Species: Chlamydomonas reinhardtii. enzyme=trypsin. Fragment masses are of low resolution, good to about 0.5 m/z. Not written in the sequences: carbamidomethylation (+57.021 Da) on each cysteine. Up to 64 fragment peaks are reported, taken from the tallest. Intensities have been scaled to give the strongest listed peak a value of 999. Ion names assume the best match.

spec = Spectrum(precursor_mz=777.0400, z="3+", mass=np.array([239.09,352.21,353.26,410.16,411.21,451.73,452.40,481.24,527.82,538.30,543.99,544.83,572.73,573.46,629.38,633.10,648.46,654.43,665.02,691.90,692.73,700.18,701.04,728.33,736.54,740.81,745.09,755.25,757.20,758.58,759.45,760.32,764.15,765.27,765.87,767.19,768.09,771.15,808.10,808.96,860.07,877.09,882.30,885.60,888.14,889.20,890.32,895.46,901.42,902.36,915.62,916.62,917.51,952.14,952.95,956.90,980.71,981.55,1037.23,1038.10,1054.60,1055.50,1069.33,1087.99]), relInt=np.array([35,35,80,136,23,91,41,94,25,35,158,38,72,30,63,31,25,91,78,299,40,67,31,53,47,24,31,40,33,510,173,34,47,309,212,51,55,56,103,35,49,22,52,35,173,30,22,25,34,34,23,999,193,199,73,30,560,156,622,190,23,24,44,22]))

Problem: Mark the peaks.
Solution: 451.73 = y9^2+, 572.73 = y13^2+, 665.02 = y15^2+, 808.10 = y18^2+, 888.14 = y19^2+, 916.62 = y20^2+, 952.14 = y21^2+, 980.71 = y22^2+, 1037.23 = y23^2+, 239.09 = b2-18, 352.21 = b3-18, 353.26 = b3-17, 410.16 = b4-17, 481.24 = b5-17, 538.30 = b6-17, 1055.50 = b11-17, 411.21 = b4-17 13C

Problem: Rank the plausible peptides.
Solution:
#1 QQLGAGCSQAALGGGAPGGEGSSRR, probability 99%

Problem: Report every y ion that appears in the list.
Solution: y9, y13, y15, y18, y19, y20, y21, y22 and y23.